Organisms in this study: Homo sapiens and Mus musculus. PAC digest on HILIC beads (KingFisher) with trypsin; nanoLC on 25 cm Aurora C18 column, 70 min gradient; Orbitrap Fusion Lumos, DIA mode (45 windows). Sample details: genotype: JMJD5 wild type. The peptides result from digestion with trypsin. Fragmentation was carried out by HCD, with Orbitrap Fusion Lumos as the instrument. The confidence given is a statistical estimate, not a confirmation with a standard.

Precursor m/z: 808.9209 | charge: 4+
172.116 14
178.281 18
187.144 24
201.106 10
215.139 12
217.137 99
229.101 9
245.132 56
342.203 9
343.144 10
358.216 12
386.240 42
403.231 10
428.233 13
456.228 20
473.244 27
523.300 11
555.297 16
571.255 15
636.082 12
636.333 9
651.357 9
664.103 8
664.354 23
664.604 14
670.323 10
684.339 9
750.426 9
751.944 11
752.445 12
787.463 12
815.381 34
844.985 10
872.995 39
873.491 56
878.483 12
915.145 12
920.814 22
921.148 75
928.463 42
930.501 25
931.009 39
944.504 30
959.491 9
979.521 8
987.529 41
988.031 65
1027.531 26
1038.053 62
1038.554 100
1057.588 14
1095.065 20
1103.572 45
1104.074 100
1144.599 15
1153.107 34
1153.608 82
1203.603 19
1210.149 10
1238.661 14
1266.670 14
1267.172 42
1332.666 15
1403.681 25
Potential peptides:
#1 MLLDPMGGIVMTNDGNAILREIQVQHPAAK [firm]
Chemical formula: C139H234N40O42S3
Monoisotopic mass: 3231.6566 Da
Intensity explained: 72%
Stretches of unproven order: M1-L2, P5-M6, G15-N16, I18-I22, P27-K30
Assigned peaks:
201.11: int(PM-CO)
217.14: a2
229.10: int(PM)
245.13: b2
342.20: int(LLD)
343.14: int(PMGG)
358.22: b3
386.24: y4
456.23: int(PMGGI)
473.24: b4
523.30: y5
555.30: int(PMGGIV)
651.36: y6
750.43: y7
751.94: y13²⁺
752.45: y13²⁺+i
787.46: y14²⁺
815.38: b8
873.00: y16²⁺
873.49: y16²⁺+i
878.48: y8
920.81: y26³⁺
928.46: b9
930.50: y17²⁺
931.01: y17²⁺+i
987.53: y18²⁺
988.03: y18²⁺+i
1027.53: b10
1038.05: y19²⁺
1038.55: y19²⁺+i
1095.07: y20-NH3²⁺
1103.57: y20²⁺
1104.07: y20²⁺+i
1144.60: y21-NH3²⁺
1153.11: y21²⁺
1153.61: y21²⁺+i
1266.67: y24²⁺